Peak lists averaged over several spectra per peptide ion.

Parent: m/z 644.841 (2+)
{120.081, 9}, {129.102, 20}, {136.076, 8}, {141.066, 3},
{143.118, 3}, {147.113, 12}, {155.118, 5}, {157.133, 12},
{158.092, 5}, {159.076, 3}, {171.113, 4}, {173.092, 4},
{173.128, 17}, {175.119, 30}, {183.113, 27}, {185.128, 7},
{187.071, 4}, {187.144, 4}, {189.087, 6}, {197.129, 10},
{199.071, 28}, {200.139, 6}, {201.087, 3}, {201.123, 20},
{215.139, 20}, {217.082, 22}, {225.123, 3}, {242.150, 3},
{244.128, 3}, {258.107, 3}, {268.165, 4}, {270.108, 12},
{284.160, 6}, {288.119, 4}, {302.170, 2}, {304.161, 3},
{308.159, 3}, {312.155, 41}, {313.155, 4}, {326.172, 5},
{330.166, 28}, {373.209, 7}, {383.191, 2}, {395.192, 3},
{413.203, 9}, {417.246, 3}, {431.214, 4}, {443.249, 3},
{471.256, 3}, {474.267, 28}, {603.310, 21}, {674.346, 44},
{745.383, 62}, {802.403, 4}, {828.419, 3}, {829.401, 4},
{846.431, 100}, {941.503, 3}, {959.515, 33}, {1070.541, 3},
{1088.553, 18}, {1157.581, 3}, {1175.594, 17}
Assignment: LSELTAAEGLER (0.99)
Calculated mass: 1287.6670 Da | Bond coverage: 11 of 11 | Organism: Escherichia coli | Order not fixed by the main ion series: none
Explained peaks: GL-CO internal 143.118; y1-NH3 158.092; EG-CO internal 159.076; GL internal 171.113; TA internal 173.092; a2 173.128; y1 175.119; b2-H2O 183.113; EG internal 187.071; LT-CO internal 187.144; SE-CO internal 189.087; LT-H2O internal 197.129; SE-H2O internal 199.071; AE internal 201.087; b2 201.123; LT internal 215.139; SE internal 217.082; TAA internal 244.128; AEG internal 258.107; a3 302.170; y2 304.161; b3-H2O 312.155; b3-H2O M+1 313.155; b3 330.166; y3 417.246; SELT internal 431.214; b4 443.249; y9-H2O(2+) 471.256; y4 474.267; y5 603.310; y6 674.346; y7 745.383; y8-H2O 828.419; y8-NH3 829.401; y8 846.431; y9-H2O 941.503; y9 959.515; y10-H2O 1070.541; y10 1088.553; y11-H2O 1157.581; y11 1175.594

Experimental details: Sample: Escherichia coli. MS/MS fragmentation: HCD.